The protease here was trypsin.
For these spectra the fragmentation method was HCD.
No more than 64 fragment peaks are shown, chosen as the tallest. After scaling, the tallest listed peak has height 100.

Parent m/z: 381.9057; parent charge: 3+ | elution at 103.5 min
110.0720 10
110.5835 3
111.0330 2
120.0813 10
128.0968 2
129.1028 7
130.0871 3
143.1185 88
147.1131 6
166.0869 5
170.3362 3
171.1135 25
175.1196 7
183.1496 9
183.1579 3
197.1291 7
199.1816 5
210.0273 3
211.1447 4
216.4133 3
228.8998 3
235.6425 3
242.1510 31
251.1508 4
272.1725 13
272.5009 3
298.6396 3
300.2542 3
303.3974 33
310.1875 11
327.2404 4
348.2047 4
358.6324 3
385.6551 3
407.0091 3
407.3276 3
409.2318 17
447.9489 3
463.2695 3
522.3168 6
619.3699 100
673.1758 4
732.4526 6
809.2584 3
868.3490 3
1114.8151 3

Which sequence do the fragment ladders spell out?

Given a precursor m/z of 381.9057 and a charge of 3+, the neutral mass equals 1142.695 Da.

y fragments, read from the C-terminus, starting with one water and one proton (19.018):
y1 175.1196: +156.1018 = R
y2 272.1725: +97.0529 = P
y3 409.2318: +137.0593 = H
y4 522.3168: +113.0850 = L/I
y5 619.3699: +97.0531 = P
y6 732.4526: +113.0827 = L/I
From the last y ion to the intact peptide (MH+): 411.25 = a gap that this step does not resolve

b series | from N-terminus | start H+ (1.007):
b2 171.1135: +170.1062 = possibly A + V, or G + L/I
b3 242.1510: +71.0375 = A

Joining the ladders at b 242.1510 and y 732.4526: 170.11 = possibly A + V, or G + L/I

Putting the steps together: {170.1062}A{170.11}LPLHPR. This is not a full sequence. I and L are not distinguished.

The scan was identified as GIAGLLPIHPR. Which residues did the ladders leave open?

GI accounts for the 170.1062 gap (calc. 170.106).
GL accounts for the 170.11 gap (calc. 170.106).
Its calculated mass is 1142.692 Da, and the precursor gives 1142.695.

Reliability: 99%
Fragment matches:
- 175.1196: y1 +R
- 272.1725: y2 +P
- 409.2318: y3 +H
- 522.3168: y4 +I
- 619.3699: y5 +P
- 310.1875: y5^2+
- 732.4526: y6 +L
- 171.1135: b2 +GI
- 242.1510: b3 +A
- 143.1185: a2
- 183.1496: internal LP-28
- 211.1447: internal LP
- 251.1508: internal IH
- 348.2047: internal PIH
- 110.0720: imm. H